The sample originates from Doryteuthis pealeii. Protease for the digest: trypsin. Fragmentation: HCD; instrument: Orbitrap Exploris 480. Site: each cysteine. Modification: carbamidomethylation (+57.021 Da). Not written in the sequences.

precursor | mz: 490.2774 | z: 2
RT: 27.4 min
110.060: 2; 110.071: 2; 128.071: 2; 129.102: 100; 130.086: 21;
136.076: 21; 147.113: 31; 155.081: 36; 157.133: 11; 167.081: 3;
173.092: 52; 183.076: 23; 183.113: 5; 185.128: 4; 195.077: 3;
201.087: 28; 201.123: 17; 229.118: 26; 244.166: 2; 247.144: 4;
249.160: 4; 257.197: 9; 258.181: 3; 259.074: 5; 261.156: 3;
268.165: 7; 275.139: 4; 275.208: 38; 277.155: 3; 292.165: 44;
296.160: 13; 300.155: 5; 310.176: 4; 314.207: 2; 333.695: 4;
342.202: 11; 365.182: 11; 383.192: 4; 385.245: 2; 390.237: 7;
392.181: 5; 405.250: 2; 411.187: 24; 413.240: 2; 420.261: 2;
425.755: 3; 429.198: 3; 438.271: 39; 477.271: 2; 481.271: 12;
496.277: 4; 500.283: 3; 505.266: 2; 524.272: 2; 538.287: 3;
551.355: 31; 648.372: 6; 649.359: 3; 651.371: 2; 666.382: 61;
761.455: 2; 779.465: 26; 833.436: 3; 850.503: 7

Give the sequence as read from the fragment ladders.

A neutral mass of 978.540 Da follows from the precursor at m/z 490.2774 with charge 2+.

y ladder (C-terminus first), start = water + proton (19.018):
y1 147.113: +128.095 = K
y2 275.208: +128.095 = K
y3 438.271: +163.063 = Y
y4 551.355: +113.084 = L/I
y5 666.382: +115.027 = D
y6 779.465: +113.083 = L/I
y7 850.503: +71.038 = A
Remaining mass between the last y ion and MH+: 129.04 = E

b series | from N-terminus | start H+ (1.007):
b2 201.087: +200.080 = perhaps A + E (order unknown)
b4 429.198: +228.111 = perhaps D + L/I, or E + V, or M + P (order unknown)
b(n) 833.436: +404.238 = a stretch that the mass alone does not identify
(MH+ - H2O) less the final b ion: 128.10 = K

EALDIYKK, calculated mass 978.539 Da, is the peptide that was matched. Note that the steps do not separate L from I.

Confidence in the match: 0.99
Peak labels: y_1 147.113 | y_2 275.208 | y_3 438.271 | y_4 551.355 | y_5 666.382 | y_5++ 333.695 | y_6 779.465 | y_6++ 390.237 | y_7 850.503 | y_7++ 425.755 | b_2 201.087 | b_4 429.198 | b_7 833.436 | y_1-H2O 129.102 | y_1-NH3 130.086 | y_2-H2O 257.197 | y_2-NH3 258.181 | y_3-H2O 420.261 | y_5-H2O 648.372 | y_5-NH3 649.359 | y_6-H2O 761.455 | b_2-H2O 183.076 | b_3-H2O 296.160 | b_4-H2O 411.187 | b_5-H2O 524.272 | a_2 173.092 | parent-H2O++ 481.271 | int(AL-CO) 157.133 | int(AL) 185.128 | int(LD-CO) 201.123 | int(LD) 229.118 | int(IY-CO) 249.160 | int(IY) 277.155 | int(YK) 292.165 | int(ALD) 300.155 | int(LDI) 342.202 | int(DIY) 392.181 | int(IYK) 405.250 | int(ALDI) 413.240 | int(LDIY) 505.266 | imm. Y 136.076